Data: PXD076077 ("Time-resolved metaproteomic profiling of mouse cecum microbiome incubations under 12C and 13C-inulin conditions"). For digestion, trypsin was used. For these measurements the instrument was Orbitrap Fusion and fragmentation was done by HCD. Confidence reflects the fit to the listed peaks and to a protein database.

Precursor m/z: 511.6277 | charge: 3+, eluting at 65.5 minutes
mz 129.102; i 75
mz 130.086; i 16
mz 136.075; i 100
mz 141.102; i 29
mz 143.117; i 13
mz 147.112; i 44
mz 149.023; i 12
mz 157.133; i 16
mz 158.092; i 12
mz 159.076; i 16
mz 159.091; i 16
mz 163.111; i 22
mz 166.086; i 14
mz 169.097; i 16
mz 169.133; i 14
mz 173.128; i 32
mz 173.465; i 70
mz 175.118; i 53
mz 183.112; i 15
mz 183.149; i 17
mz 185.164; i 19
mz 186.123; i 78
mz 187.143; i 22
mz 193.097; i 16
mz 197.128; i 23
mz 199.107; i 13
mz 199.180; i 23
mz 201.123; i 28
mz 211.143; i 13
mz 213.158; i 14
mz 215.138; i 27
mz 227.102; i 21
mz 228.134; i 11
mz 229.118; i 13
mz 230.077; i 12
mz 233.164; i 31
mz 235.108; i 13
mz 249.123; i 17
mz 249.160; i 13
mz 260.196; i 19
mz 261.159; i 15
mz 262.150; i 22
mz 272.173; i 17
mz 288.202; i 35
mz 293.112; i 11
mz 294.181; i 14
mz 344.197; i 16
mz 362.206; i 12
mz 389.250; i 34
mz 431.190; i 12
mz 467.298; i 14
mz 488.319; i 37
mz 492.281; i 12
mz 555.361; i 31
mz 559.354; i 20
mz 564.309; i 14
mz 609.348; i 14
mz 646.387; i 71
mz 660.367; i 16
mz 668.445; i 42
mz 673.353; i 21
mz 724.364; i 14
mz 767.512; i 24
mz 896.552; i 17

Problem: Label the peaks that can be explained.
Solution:
ion	m/z
y1-NH3+	158.09
y1+	175.12
y3-H2O++	186.12
a2+	187.14
b2-H2O+	197.13
b2+	215.14
b3-H2O+	344.20
b3+	362.21
y3+	389.25
y4+	488.32
y5+	559.35
y6+	646.39
b6-H2O+	673.35

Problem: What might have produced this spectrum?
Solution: ITFIESPVSAVITR (0.99)

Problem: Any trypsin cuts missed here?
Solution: Zero.

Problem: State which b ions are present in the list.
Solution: b2 and b3.

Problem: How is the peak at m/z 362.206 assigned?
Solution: The ion observed at m/z 362.206 is b3+. It represents the first 3 residues (ITF), charge 1+.

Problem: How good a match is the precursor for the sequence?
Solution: With a calculated m/z of 511.6276, the error comes to +0.2 ppm.